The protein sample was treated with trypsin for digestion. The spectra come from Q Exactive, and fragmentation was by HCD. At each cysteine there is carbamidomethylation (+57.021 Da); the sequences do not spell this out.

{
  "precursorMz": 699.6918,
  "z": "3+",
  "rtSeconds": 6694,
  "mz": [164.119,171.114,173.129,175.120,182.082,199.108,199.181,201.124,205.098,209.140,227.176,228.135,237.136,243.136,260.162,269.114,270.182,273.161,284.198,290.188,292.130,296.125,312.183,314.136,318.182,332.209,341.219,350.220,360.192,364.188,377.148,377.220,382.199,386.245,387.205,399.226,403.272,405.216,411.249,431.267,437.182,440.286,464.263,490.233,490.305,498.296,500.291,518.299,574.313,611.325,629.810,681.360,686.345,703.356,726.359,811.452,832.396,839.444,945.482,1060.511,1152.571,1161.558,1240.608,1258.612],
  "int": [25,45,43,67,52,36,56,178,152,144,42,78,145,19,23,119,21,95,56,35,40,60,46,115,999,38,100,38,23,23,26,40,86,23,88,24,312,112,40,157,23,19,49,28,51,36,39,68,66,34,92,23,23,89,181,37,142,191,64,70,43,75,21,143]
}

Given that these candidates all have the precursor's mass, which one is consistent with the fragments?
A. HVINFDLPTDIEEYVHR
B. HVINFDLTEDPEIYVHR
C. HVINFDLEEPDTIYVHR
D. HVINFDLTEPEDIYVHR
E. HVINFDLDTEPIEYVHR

Candidate A. Ion types: b and y; matched: 18 for A, 13 for B, 13 for C, 13 for D and 14 for E.

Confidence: 99%
Peak assignments:
- 175.120: y1
- 312.183: y2
- 411.249: y3
- 574.313: y4
- 703.356: y5
- 832.396: y6
- 945.482: y7
- 1060.511: y8
- 1161.558: y9
- 1258.612: y10
- 629.810: y10++
- 686.345: y11++
- 237.136: b2
- 350.220: b3
- 464.263: b4
- 726.359: b6
- 839.444: b7
- 1152.571: b10
- 1240.608: y10-H2O
- 332.209: b3-H2O
- 209.140: a2
- 811.452: a7
- 296.125: internal PTD-H2O
- 314.136: internal PTD
- 377.148: internal NFD
- 490.233: internal INFD